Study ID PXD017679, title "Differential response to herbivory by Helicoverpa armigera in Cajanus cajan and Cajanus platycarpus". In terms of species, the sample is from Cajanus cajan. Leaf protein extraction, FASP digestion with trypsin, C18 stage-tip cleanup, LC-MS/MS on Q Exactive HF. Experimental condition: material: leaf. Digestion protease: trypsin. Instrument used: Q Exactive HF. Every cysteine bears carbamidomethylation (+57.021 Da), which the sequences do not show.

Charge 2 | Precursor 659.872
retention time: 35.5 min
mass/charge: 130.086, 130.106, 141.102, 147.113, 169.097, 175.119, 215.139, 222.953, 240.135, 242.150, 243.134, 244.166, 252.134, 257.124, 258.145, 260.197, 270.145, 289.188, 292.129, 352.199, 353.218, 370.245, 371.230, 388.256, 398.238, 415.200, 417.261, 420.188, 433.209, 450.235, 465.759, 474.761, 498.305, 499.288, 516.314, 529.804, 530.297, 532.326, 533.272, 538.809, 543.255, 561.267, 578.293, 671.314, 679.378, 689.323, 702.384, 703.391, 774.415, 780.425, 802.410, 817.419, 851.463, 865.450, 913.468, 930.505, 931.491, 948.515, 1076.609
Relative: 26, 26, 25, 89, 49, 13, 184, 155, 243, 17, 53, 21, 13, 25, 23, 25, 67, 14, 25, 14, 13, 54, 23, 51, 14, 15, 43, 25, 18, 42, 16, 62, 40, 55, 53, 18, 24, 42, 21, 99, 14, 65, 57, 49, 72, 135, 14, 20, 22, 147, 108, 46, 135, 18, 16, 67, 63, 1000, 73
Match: LEKPATYQQIK
Reliability: 99%
Modified residues: none; Formula: C60H99N15O18; Explained intensity: 81%; Backbone bonds with an ion: 9 of 10; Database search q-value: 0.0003; From protein: Glyceraldehyde-3-phosphate dehydrogenase (KK1_002808, A0A151SP57); Location: 253-263; Protein's organism: Cajanus cajan; Neutral mass: 1317.729 Da; Order not shown by the fragments: L1-E2
Peak labels:
y1: 147.113
y2: 260.197
y3: 388.256
y4: 516.314
y5: 679.378
y6: 780.425
y7: 851.463
y8: 948.515
y8 2+: 474.761
y9: 1076.609
y9 2+: 538.809
b2: 243.134
b3: 371.230
b8: 931.491
y1-NH3: 130.086
y3-H2O: 370.245
y4-H2O: 498.305
y4-NH3: 499.288
y8-H2O: 930.505
y8-H2O 2+: 465.759
y9-H2O 2+: 529.804
y9-NH3 2+: 530.297
b3-H2O: 353.218
a2: 215.139
int. PA-CO: 141.102
int. PA: 169.097
int. EK-H2O: 240.135
int. QI: 242.150
int. PAT-H2O: 252.134
int. QQ: 257.124
int. EK: 258.145
int. PAT: 270.145
int. YQ: 292.129
int. KPAT: 398.238
int. YQQ: 420.188
int. PATY: 433.209
int. YQQI: 533.272
int. PATYQ: 561.267
int. PATYQQ: 689.323